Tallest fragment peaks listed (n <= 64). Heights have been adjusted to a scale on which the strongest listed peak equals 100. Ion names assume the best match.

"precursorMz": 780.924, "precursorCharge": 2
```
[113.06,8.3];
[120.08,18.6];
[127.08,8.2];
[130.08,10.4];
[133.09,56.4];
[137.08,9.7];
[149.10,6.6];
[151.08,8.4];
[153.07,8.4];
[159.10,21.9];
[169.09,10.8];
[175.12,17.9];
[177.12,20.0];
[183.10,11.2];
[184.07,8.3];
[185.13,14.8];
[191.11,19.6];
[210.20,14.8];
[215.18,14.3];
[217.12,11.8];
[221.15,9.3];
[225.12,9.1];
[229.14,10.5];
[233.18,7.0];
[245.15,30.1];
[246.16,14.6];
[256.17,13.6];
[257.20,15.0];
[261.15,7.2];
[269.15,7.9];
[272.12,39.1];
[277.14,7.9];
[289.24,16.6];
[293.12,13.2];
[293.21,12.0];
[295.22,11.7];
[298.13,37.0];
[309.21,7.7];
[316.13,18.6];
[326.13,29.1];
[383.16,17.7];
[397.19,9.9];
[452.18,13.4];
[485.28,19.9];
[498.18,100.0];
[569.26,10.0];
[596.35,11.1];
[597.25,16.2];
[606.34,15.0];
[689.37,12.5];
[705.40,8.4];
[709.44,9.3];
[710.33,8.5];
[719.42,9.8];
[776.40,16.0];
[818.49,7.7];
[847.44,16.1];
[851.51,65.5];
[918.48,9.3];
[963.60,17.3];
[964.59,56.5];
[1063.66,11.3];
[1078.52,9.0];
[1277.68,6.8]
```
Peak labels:
* 596.35 = y(5)
* 709.44 = y(6)
* 851.51 = y(8)
* 964.59 = y(9)
* 1063.66 = y(10)
* 326.13 = b(3)
* 383.16 = b(4)
* 498.18 = b(5)
* 597.25 = b(6)
* 710.33 = b(7)
* 569.26 = a(6)
* 256.17 = LAA internal
* 272.12 = DVG internal
Proposed peptide: [-17.0265]-QDVGDVLAALNHVVK
Assignment confidence: 0.99
PTMs: cyclisation to pyroglutamate on the N-terminus; Molecular formula: C69H113N19O22; Cleavages seen: 7 of 14; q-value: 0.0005; Precursor neutral mass: 1559.833 Da; Order taken from the database: Q1-V3, N11-K15

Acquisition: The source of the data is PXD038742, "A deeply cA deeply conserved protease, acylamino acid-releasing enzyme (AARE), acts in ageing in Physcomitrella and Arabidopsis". Experimental condition: organism: Physcomitrella patens. Proteins were proteolysed with trypsin. MS instrument: Q Exactive.